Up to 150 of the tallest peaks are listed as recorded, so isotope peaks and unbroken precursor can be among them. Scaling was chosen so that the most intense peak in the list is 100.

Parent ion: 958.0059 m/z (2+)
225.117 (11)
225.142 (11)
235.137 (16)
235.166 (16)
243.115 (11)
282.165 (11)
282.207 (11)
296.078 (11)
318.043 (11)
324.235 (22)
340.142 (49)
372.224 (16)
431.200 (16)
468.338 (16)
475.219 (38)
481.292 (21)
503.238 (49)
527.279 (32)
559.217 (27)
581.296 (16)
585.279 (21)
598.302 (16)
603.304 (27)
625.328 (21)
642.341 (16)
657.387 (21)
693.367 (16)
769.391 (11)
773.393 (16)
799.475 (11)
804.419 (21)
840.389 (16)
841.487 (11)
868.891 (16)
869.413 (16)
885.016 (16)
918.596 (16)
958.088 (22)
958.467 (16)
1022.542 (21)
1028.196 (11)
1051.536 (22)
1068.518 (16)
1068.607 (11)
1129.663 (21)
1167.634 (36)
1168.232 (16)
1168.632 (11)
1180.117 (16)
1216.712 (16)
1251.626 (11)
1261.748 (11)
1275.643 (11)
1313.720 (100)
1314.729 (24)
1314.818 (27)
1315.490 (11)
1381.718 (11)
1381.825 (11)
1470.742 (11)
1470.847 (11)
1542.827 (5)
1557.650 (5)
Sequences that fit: {"[-17.0265]-QLDYVPSTIQALEEVVK": "90%"}
Elemental formula: C87H139N19O29
Intensity explained: 30%
From protein: (S)-2-hydroxy-acid oxidase (COLO4_17406, A0A1R3JCX1)
Position in protein: 258-274
Taxon: Corchorus olitorius
Measured neutral mass: 1913.997 Da
Order taken from the database: Q1-L2, Y4-V5, T8-K17
Fragment ions: b(2) = 225.117, b(3) = 340.142, DYVP internal = 475.219, PSTIQ internal = 527.279, b(5)-NH3 = 585.279, y(12)(2+) = 657.387, b(8)-H2O = 869.413, y(10) = 1129.663, y(11) = 1216.712, y(12) = 1313.720, y(12) isotope = 1314.729

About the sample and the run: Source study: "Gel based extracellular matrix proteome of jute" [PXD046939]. The biological material was derived from Corchorus olitorius. The study builds a reference extracellular matrix (cell wall) proteome of jute seedlings, the stem-rot-susceptible cultivar O-4. The ECM fraction was purified by mechanical disruption and CaCl2 extraction, checked for purity against crude extract and supernatants on 1-D gels, and gel bands of the enriched fraction were identified by LC-MS/MS in three biological replicates. Sample conditions: strain: O-4; material: seedling. Digest: trypsin. Instrument for these spectra: TripleTOF 6600.